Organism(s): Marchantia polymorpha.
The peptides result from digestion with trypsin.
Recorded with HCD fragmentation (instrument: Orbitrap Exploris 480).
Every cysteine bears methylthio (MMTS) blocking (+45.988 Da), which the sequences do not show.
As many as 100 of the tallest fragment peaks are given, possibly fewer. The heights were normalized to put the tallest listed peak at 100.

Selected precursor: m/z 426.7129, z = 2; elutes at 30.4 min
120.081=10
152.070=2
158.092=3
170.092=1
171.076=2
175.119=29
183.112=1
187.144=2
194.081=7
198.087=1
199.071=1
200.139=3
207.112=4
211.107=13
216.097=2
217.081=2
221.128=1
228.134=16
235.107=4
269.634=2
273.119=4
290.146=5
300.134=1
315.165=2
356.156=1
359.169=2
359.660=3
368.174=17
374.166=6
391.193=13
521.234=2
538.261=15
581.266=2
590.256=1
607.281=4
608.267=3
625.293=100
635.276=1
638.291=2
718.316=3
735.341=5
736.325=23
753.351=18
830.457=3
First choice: VQSFTDR
Match probability: 0.99
Modified residues: none
Formula: C36H57N11O13
Backbone bonds with an ion: 6 of 6
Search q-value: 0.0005
Order taken from the database: none
Peak identities:
ion	m/z
y1+	175.119
y2+	290.146
y3+	391.193
y4+	538.261
y4++	269.634
y5+	625.293
y6+	753.351
b2+	228.134
b3+	315.165
y1-NH3+	158.092
y2-NH3+	273.119
y3-NH3+	374.166
y4-NH3+	521.234
y5-H2O+	607.281
y5-NH3+	608.267
y6-H2O+	735.341
y6-NH3+	736.325
y6-H2O++	368.174
b2-NH3+	211.107
a2+	200.139
int. QS-H2O	198.087
int. TD-H2O	199.071
int. SF-CO	207.112
int. QS	216.097
int. TD	217.081
int. SF	235.107
imm. F	120.081